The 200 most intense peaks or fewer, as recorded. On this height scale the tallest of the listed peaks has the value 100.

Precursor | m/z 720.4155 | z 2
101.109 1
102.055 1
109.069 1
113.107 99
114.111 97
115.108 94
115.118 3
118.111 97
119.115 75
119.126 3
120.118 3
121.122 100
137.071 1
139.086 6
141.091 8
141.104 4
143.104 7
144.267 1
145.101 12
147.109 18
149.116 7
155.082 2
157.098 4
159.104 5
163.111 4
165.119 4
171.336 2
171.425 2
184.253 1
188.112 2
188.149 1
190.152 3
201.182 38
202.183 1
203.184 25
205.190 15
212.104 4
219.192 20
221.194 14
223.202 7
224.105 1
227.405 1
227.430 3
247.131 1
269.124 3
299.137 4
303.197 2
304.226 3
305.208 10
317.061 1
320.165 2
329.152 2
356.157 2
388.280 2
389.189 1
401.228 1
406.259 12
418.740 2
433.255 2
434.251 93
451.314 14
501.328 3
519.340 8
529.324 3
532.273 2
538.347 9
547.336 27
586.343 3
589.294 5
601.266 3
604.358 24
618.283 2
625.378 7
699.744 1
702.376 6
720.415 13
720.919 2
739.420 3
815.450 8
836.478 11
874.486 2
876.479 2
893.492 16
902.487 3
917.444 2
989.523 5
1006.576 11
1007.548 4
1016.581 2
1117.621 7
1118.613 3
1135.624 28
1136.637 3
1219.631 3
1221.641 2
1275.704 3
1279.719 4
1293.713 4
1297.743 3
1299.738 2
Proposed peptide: [+304.2054]-ELGPNSSK[+304.2054]
Assignment confidence: confident
Formula: C48[13C]14H106N16[15N]2O20 | Monoisotopic mass: 1438.8241 Da | Mass error: -5.3 ppm | Intensity explained: 71% | Stretches of unproven order: none
Peak annotations: [(102.055, "Imm-E"), (113.107, "reporter ion"), (114.111, "reporter ion"), (115.108, "reporter ion"), (115.118, "reporter ion"), (118.111, "reporter ion"), (119.115, "reporter ion"), (120.118, "reporter ion"), (121.122, "reporter ion"), (155.082, "GP internal"), (269.124, "GPN internal"), (305.208, "tag ion"), (356.157, "GPNS internal"), (406.259, "a1"), (418.740, "y5++"), (434.251, "b1"), (451.314, "y1"), (519.340, "a2"), (529.324, "b2-H2O"), (538.347, "y2"), (547.336, "b2"), (586.343, "b3-H2O"), (604.358, "b3"), (625.378, "y3"), (720.415, "parent++"), (720.919, "parent++ isotope"), (739.420, "y4"), (815.450, "b5"), (836.478, "y5"), (874.486, "a6"), (893.492, "y6"), (902.487, "b6"), (989.523, "b7"), (1006.576, "y7")]

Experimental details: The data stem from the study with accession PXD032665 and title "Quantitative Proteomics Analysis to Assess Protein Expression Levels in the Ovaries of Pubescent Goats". Sample source (organism): Capra hircus. Proteolytic enzyme: trypsin. Acquisition instrument: Q Exactive HF.